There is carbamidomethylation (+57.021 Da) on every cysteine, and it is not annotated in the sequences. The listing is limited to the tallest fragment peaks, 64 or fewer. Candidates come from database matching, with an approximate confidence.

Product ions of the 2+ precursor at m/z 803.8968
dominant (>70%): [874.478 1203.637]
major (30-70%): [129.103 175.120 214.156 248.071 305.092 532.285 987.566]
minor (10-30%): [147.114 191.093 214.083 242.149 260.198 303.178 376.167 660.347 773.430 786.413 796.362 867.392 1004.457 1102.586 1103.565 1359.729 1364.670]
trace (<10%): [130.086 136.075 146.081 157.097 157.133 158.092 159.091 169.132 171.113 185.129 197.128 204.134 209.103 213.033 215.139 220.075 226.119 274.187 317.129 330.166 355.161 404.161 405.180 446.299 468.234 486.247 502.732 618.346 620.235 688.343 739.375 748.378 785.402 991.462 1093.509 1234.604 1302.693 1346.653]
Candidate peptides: {"SCGVTDITLQGSNVR": "firm"}
Elemental formula: C64H111N21O25S
Monoisotopic mass: 1605.7781 Da
Precursor mass error: +0.6 ppm
Matched intensity: 64%
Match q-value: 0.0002
Protein: Transcription-repair-coupling factor (mfd, A0ABY3Z5S4)
Location: 1101-1115
Species: Streptomyces rimosus
Measured neutral mass: 1605.779 Da
Fragment ions: 129.103 [int(GV-CO)] | 157.097 [int(GV)] | 158.092 [y1-NH3] | 175.120 [y1] | 197.128 [int(IT-H2O)] | 214.156 [int(LQ-CO)] | 215.139 [int(IT)] | 220.075 [a2] | 242.149 [int(LQ)] | 248.071 [b2] | 274.187 [y2] | 305.092 [b3] | 317.129 [int(CGV)] | 330.166 [int(TDI)] | 376.167 [a4] | 404.161 [b4] | 532.285 [y5] | 620.235 [b6] | 660.347 [y6] | 773.430 [y7] | 874.478 [y8] | 987.566 [y9] | 1102.586 [y10] | 1203.637 [y11] | 1359.729 [y13]

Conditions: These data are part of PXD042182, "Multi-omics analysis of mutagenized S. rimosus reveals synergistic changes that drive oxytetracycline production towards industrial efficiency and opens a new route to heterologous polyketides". The origin of the sample is Streptomyces rimosus subsp. rimosus. Recorded for this sample: material: cells. Digested with trypsin. Data acquired on Q Exactive HF. Fragment peaks have been charge-reduced to 1+ wherever their charge could be determined.